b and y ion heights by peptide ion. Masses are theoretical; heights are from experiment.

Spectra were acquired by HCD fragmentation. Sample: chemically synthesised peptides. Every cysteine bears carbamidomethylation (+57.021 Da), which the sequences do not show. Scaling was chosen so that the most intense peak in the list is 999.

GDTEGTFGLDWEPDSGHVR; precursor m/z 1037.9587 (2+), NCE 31
173.056(20) b2+
175.119(110) y1+
274.103(70) b3+
274.187(60) y2+
411.246(30) y3+
460.167(40) b5+
468.268(50) y4+
555.300(460) y5+
561.215(50) b6+
670.327(40) y6+
684.321(20) y12++
708.284(30) b7+
757.855(20) y13++
765.305(20) b8+
767.379(999) y7+
878.389(60) b9+
896.422(290) y8+
1082.501(509) y9+
1179.495(30) b11+
1197.528(430) y10+
1308.538(20) b12+
1310.612(140) y11+
1367.634(460) y12+
1514.702(220) y13+
1615.750(40) y14+
1672.771(60) y15+

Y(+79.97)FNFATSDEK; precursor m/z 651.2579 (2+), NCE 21
147.113(60) y1+
276.155(110) y2+
391.105(390) b2+
391.182(60) y3+
456.209(50) y8++
478.214(300) y4+
505.148(210) b3+
529.743(40) y9++
579.262(549) y5+
650.299(999) y6+
652.217(559) b4+
723.254(230) b5+
797.368(609) y7+
824.302(80) b6+
911.411(749) y8+
1026.360(30) b8+
1058.479(40) y9+
1155.403(30) b9+

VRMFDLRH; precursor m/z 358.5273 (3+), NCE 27
156.077(390) y1+
213.135(999) y3++
256.177(250) b2+
312.178(250) y2+
387.217(160) b3+
425.262(200) y3+
459.753(100) b7++
487.753(80) y7++
534.286(70) b4+
540.289(210) y4+
649.313(709) b5+
687.357(60) y5+
762.397(30) b6+

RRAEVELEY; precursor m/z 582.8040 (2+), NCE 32
182.081(310) y1+
257.148(140) b4++
306.682(50) b5++
311.124(40) y2+
313.210(30) b2+
371.204(839) b6++
384.247(30) b3+
424.208(20) y3+
427.746(270) b7++
492.267(999) b8++
513.289(40) b4+
612.358(30) b5+
741.400(110) b6+
854.484(50) b7+
983.527(50) b8+
1008.500(30) y8+